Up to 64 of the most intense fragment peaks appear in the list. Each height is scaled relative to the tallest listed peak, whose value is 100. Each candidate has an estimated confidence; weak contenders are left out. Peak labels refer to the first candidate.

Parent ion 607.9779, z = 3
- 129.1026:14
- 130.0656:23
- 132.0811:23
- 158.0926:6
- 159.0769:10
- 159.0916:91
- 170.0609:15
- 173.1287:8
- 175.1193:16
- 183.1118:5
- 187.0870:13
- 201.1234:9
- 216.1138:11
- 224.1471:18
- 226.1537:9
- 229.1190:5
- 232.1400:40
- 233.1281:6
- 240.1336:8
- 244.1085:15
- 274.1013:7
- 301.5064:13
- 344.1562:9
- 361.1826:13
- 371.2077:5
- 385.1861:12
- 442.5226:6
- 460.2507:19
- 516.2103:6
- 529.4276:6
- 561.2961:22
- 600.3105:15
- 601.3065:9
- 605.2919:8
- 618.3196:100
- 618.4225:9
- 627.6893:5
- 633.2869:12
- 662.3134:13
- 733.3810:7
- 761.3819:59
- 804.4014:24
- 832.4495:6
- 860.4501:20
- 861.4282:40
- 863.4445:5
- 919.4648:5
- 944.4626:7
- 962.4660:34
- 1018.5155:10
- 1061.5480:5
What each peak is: {"y(1) +R": 175.1193, "y(2) +G": 232.1400, "y(3) +E": 361.1826, "y(4) +V": 460.2507, "y(5) +T": 561.2961, "y(6) +G": 618.3196, "y(7) +W": 804.4014, "y(8) +G": 861.4282, "y(9) +T": 962.4660, "b(2) +KP": 226.1537, "b(5) +YTD": 605.2919, "b(6) +G": 662.3134, "b(7) +V": 761.3819, "b(8) +V": 860.4501, "b(10) +TG": 1018.5155, "y(1)-NH3": 158.0926, "y(3)-NH3": 344.1562, "y(6)-H2O": 600.3105, "b(3)-H2O": 371.2077, "b(9)-NH3": 944.4626, "a(8)": 832.4495, "int. TG": 159.0769, "int. VT-CO": 173.1287, "int. VT-H2O": 183.1118, "int. VT": 201.1234, "int. GW-CO": 216.1138, "int. VE": 229.1190, "int. GW": 244.1085, "int. TDG": 274.1013, "int. PYTDGV": 633.2869, "W immonium": 159.0916}
Top candidate: KPYTDGVVTGWGTVEGR
Certainty: 99%
Modified residues: none | Calculated monoisotopic mass: 1820.9057 Da | Error: +3.4 ppm | Explained intensity: 76% | Cleavages seen: 13 of 16 | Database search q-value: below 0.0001 | Measured neutral mass: 1820.912 Da | Order not shown by the fragments: K1-P2, Y3-D5

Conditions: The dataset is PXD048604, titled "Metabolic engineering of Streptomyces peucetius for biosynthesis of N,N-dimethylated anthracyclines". The specimen is from Streptomyces peucetius subsp. caesius. Proteins were digested with trypsin. Which instrument and fragmentation? Q Exactive HF and HCD.